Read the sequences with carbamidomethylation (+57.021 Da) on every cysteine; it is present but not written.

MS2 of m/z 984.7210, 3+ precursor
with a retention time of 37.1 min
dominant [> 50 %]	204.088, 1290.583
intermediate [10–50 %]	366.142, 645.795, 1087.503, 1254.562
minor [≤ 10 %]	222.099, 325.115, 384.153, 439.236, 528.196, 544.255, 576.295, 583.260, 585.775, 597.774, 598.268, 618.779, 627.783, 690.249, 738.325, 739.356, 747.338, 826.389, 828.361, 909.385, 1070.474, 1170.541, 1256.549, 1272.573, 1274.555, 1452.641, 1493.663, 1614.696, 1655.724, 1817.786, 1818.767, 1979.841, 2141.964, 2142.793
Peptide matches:
* N[Glycan:HexNAc2Hex9]FSYHTYR (probable)
Calculated monoisotopic mass: 2951.1225 Da | Error: +6.3 ppm | Share of listed intensity explained: 81% | Measured neutral mass: 2951.141 Da
Marked peaks: 204.088 oxonium HexNAc, 366.142 oxonium HexHexNAc, 439.236 y(3), 528.196 oxonium Hex2HexNAc, 544.255 Y0^2+, 576.295 y(4), 645.795 Y1^2+, 739.356 y(5), 747.338 Y2^2+, 826.389 y(6), 828.361 Y3^2+, 909.385 Y4^2+, 1087.503 Y0, 1290.583 Y1, 1493.663 Y2, 1655.724 Y3, 1817.786 Y4, 1979.841 Y5

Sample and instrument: Species: Bombyx mori. Recorded for this sample: material: whole animal; time: egg, freshly laid (white); stage: egg. Protein cleavage by trypsin. Fragmentation by HCD; spectra measured on Orbitrap Exploris 480.